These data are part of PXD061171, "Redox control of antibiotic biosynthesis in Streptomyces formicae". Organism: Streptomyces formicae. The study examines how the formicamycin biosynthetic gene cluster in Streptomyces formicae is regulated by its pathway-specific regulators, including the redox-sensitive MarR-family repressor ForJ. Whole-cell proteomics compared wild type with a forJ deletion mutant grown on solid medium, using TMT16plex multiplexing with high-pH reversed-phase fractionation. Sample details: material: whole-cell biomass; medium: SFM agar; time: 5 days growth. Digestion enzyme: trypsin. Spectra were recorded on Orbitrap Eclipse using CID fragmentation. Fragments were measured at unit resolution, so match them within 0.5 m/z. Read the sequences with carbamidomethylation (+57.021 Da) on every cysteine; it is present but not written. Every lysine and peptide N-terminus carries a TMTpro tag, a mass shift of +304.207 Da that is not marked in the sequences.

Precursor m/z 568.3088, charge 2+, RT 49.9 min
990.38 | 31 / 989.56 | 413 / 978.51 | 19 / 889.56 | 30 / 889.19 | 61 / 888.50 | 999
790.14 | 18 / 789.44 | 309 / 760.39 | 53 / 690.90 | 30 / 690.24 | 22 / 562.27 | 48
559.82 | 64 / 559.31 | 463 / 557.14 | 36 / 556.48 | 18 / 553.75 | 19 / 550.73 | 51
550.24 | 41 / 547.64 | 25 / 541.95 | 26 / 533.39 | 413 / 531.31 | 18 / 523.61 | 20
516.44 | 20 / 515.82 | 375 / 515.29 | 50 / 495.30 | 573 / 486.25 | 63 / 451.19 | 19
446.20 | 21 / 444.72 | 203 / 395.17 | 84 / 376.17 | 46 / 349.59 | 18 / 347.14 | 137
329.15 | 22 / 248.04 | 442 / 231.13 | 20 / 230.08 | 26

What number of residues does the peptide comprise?
Length: 8 residues.

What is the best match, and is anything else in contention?
AGPCVVTQ, probability 0.99

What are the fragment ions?
888.50 -> b6 | 559.31 -> p-H2O++ | 248.04 -> y2 | 989.56 -> b7 | 789.44 -> b5 | 347.14 -> y3 | 760.39 -> y7 | 376.17 -> b1 | 990.38 -> b7 M+1 | 230.08 -> y2-H2O | 690.24 -> b4 | 329.15 -> y3-H2O | 446.20 -> y4

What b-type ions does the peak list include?
b1, b4, b5, b6 and b7.

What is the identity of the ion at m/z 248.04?
It is y2 at m/z 248.04: the last 2 residues (TQ), charge 1+.

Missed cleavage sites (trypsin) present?
None present.